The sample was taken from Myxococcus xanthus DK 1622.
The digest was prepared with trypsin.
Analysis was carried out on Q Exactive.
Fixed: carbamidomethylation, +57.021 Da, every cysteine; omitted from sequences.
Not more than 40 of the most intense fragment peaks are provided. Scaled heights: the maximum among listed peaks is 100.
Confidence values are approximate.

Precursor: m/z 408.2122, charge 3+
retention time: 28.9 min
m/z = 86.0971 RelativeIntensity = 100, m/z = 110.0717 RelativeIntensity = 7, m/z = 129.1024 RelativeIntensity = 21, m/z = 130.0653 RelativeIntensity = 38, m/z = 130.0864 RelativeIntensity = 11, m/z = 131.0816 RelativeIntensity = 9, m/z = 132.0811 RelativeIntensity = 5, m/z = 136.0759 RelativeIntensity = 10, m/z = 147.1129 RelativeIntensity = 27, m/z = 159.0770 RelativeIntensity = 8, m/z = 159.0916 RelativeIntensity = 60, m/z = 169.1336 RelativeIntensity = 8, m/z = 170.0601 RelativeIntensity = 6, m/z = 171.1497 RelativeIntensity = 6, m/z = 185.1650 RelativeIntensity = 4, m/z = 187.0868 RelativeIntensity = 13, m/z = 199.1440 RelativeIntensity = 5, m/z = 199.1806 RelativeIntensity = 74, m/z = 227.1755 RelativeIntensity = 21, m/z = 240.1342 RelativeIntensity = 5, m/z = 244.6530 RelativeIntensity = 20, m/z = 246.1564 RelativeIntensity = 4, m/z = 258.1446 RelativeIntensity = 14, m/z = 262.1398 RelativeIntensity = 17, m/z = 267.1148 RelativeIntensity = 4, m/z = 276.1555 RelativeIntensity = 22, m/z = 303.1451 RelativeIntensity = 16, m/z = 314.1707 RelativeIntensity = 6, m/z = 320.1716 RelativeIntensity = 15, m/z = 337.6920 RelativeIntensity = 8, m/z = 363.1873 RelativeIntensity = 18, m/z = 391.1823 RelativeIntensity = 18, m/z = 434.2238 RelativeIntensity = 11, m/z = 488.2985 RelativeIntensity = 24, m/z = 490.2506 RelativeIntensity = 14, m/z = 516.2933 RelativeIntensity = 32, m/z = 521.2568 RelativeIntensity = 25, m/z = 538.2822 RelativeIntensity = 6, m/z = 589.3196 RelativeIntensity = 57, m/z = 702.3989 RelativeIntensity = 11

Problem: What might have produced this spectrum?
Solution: YRPVWSATDK, confident, 99%

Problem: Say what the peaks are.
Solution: 129.1024 y1-H2O, 130.0864 y1-NH3, 136.0759 immonium Y, 147.1129 y1, 159.0916 immonium W, 262.1398 y2, 303.1451 b2-NH3, 320.1716 b2, 363.1873 y3, 434.2238 y4, 488.2985 a4, 516.2933 b4, 521.2568 y5

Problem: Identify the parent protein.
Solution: Uncharacterized protein (MXAN_4157, Q1D4U1), residues 156 to 165.

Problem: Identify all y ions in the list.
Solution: y1, y2, y3, y4 and y5.

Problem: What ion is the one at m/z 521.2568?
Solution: mz=521.2568; ion=y5; description=the last 5 residues (SATDK), charge 1+

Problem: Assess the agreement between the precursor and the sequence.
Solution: The mass error is +0.4 ppm, as the calculated m/z is 408.2120.